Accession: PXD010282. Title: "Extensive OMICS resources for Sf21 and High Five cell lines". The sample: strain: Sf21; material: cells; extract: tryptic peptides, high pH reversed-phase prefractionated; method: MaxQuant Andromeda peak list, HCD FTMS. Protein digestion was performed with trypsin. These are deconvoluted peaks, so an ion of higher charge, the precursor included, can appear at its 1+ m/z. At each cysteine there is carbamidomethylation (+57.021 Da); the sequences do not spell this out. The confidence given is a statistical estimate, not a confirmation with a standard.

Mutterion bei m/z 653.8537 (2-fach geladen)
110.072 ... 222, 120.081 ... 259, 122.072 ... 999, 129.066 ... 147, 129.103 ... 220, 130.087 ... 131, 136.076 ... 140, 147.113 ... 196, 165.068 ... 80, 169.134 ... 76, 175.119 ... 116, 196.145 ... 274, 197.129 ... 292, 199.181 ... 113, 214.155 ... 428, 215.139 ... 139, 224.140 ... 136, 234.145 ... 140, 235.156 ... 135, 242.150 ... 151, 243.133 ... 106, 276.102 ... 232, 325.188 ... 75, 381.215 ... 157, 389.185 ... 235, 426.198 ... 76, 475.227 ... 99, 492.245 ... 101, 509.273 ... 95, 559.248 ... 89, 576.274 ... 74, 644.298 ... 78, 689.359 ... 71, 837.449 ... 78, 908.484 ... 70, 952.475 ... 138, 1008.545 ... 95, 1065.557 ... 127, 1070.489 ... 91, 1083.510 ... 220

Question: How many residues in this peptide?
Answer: It has 11 residues.

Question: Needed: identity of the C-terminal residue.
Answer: K = lysine.

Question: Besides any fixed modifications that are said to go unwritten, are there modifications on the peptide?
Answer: No modification to report.

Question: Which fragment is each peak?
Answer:
y1	147.113
y2	234.145
y3	381.215
y4	509.273
y7	837.449
y8	952.475
y9	1065.557
b2	242.150
y1-H2O	129.103
y1-NH3	130.087
y4-NH3	492.245
b2-H2O	224.140
b8-H2O	908.484
a2	214.155
F immonium	120.081

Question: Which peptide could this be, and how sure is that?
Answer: QIIDNTLQFSK (confident)

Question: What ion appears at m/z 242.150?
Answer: The signal at m/z 242.150 is annotated b2: the first 2 residues (QI), charge 1+.

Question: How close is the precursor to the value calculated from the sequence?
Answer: Taking 653.8537 as the calculated m/z, the error equals 0.0 ppm.